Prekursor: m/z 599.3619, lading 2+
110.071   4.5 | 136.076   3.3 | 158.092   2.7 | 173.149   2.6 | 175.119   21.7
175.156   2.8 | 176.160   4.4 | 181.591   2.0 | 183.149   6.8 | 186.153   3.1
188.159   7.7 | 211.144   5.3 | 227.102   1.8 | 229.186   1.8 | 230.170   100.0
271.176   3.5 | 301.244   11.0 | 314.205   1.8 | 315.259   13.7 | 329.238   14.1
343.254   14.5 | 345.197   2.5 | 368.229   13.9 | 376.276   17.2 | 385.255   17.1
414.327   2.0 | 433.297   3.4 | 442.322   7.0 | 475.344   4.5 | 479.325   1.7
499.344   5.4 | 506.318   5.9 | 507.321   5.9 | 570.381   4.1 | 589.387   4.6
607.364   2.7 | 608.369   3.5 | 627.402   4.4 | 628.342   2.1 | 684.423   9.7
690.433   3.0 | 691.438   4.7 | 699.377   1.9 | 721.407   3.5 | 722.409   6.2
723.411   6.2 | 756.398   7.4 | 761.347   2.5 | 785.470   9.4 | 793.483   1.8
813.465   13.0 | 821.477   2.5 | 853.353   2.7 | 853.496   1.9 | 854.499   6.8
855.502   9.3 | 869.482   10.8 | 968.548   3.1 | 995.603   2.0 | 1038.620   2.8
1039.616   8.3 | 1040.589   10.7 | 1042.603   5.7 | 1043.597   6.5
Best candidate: [TMT6plex]-VIGAGGEPLR
Confidence: firm, 99%
Mods: a TMT 6/10/11-plex tag on the N-terminus; Error: +1.0 ppm; Explained intensity: 54%; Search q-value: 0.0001; Order taken from the database: P8-L9
Annotated peaks: 175.119 is y1; 385.255 is y3; 628.342 is y6; 699.377 is y7; 756.398 is y8; 869.482 is y9; 329.238 is b1; 442.322 is b2; 499.344 is b3; 570.381 is b4; 627.402 is b5; 684.423 is b6; 813.465 is b7; 158.092 is y1-NH3; 271.176 is y2-NH3; 368.229 is y3-NH3; 301.244 is a1; 414.327 is a2; 785.470 is a7; 230.170 is intact tag

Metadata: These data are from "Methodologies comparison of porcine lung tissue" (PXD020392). Source organism: Sus scrofa domesticus. Lung proteins extracted by boiling in SDS/NP-40 lysis buffer, BCA and in-gel quantitation, TMT 11-plex labelling, peptide fractionation, Orbitrap LC-MS with MS2, SPS-MS3 or RTS-MS3 acquisition. Digestion of the proteins employed trypsin. The instrument was Orbitrap Fusion Lumos, and the fragmentation method was HCD.